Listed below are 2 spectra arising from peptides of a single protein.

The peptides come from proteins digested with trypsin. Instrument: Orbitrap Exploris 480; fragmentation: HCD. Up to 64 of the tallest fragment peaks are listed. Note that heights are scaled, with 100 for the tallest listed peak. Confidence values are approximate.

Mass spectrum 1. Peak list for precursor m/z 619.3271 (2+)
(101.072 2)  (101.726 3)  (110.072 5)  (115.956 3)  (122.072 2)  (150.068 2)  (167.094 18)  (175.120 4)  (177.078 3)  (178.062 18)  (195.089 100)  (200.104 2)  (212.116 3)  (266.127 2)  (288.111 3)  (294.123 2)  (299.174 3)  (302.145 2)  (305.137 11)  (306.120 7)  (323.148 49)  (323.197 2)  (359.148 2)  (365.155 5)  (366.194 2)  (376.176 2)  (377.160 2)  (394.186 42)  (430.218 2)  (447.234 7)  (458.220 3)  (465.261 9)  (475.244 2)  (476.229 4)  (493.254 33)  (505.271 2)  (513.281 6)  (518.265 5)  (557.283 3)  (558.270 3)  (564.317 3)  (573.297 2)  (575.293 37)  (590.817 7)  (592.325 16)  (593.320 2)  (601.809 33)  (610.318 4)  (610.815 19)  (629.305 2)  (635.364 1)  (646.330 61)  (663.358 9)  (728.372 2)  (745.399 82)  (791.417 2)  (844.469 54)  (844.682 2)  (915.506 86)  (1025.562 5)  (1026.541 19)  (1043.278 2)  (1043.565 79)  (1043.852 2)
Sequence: GHQAVVAGAGASGR, probability 99%
Matched peaks: 101.072 (Q immonium) | 110.072 (H immonium) | 167.094 (a2) | 175.120 (y1) | 177.078 (b2-H2O) | 195.089 (b2) | 200.104 (internal-QA) | 266.127 (internal-HQ) | 299.174 (internal-QAV) | 302.145 (y3-NH3) | 305.137 (b3-H2O) | 306.120 (b3-NH3) | 323.148 (b3) | 376.176 (b4-H2O) | 377.160 (b4-NH3) | 394.186 (b4) | 447.234 (y5) | 465.261 (a5) | 475.244 (b5-H2O) | 476.229 (b5-NH3) | 493.254 (b5) | 513.281 (y12-H2O++) | 557.283 (y7-H2O) | 558.270 (y7-NH3) | 575.293 (y7) | 590.817 (y13++) | 592.325 (b6) | 610.318 (precursor-H2O++) | 610.815 (precursor-NH3++) | 629.305 (y8-NH3) | 635.364 (a7) | 646.330 (y8) | 663.358 (b7) | 728.372 (y9-NH3) | 745.399 (y9) | 791.417 (b9) | 844.469 (y10) | 915.506 (y11) | 1025.562 (y12-H2O) | 1026.541 (y12-NH3) | 1043.565 (y12)

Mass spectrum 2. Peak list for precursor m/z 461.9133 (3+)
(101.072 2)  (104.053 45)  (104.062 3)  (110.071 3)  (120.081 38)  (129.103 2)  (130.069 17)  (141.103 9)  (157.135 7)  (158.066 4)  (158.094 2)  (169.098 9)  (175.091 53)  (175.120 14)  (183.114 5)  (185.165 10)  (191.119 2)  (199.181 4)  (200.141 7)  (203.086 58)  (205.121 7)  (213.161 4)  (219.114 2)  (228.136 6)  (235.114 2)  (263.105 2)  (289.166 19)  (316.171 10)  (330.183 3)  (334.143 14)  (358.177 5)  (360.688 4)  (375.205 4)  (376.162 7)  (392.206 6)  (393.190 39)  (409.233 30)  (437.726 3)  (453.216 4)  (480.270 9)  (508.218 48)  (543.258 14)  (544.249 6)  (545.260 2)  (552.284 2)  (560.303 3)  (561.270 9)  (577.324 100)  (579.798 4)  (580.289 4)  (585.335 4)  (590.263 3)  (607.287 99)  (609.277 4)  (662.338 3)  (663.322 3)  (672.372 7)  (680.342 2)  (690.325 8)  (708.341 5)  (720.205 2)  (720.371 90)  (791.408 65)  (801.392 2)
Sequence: QVFADFVPAPHR, probability 99%
Matched peaks: 101.072 (a1) | 110.071 (H immonium) | 120.081 (F immonium) | 158.094 (y1-NH3) | 175.120 (y1) | 200.141 (a2) | 205.121 (y3++) | 228.136 (b2) | 289.166 (y5++) | 330.183 (y6-NH3++) | 334.143 (internal-FAD) | 358.177 (b3-NH3) | 375.205 (b3) | 392.206 (y3-NH3) | 409.233 (y3) | 480.270 (y4) | 543.258 (b5-H2O) | 544.249 (b5-NH3) | 560.303 (y5-NH3) | 561.270 (b5) | 577.324 (y5) | 680.342 (a6) | 690.325 (b6-H2O) | 708.341 (b6)

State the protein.
UDP-N-acetylmuramoylalanine--D-glutamate ligase (murD, A0A4P6HJN9, Solidesulfovibrio carbinolicus).

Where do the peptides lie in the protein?
GHQAVVAGAGASGR (12-25), QVFADFVPAPHR (285-296).

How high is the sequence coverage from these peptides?
Coverage = 26/442 residues = 6%.